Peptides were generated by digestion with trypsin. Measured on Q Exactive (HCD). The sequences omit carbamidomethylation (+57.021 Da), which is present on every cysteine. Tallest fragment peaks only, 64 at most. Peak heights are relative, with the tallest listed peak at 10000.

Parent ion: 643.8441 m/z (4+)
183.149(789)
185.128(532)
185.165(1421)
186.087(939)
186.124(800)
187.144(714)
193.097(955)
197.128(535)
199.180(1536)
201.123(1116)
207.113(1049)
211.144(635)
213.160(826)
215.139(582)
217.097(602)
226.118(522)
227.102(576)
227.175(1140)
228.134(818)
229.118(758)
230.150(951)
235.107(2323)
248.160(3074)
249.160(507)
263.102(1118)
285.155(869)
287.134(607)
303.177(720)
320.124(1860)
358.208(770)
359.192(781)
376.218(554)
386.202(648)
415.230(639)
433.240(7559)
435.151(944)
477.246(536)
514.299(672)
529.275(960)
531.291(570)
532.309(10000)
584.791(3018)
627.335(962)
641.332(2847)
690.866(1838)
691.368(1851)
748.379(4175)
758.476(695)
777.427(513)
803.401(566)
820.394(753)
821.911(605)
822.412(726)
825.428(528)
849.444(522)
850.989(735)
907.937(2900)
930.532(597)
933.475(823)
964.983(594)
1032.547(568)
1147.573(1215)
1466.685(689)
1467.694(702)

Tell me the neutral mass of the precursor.
Take the m/z, subtract 1.00728, multiply what remains by 4, and you get 2571.347 Da.

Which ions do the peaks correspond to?
y2 (248.160), y3 (376.218), y4 (433.240), y5 (532.309), y7 (758.476), y9 (930.532), b7 (825.428), b10 2+ (584.791), b11 2+ (641.332), b12 2+ (690.866), b13 2+ (748.379), b14 2+ (821.911), b16 2+ (907.937), y2-H2O (230.150), y3-H2O (358.208), y3-NH3 (359.192), y4-H2O (415.230), y5-H2O (514.299), a2 (193.097), int(LV-CO) (185.165), int(GQ) (186.087), int(LL-CO) (199.180), int(DL-CO) (201.123), int(LV) (213.160), int(PE) (227.102), int(LL) (227.175), int(DL) (229.118), int(DF-CO) (235.107), int(DF) (263.102), int(VGQ) (285.155), int(GQT) (287.134), int(DFG) (320.124), int(VGQT) (386.202), int(DFGD) (435.151), int(PELH) (477.246), b12 2+ isotope (691.368), b14 2+ isotope (822.412)

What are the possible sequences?
GYKPELHSQQLVDFGDLLVGQTK
Match confidence: very strong, 99%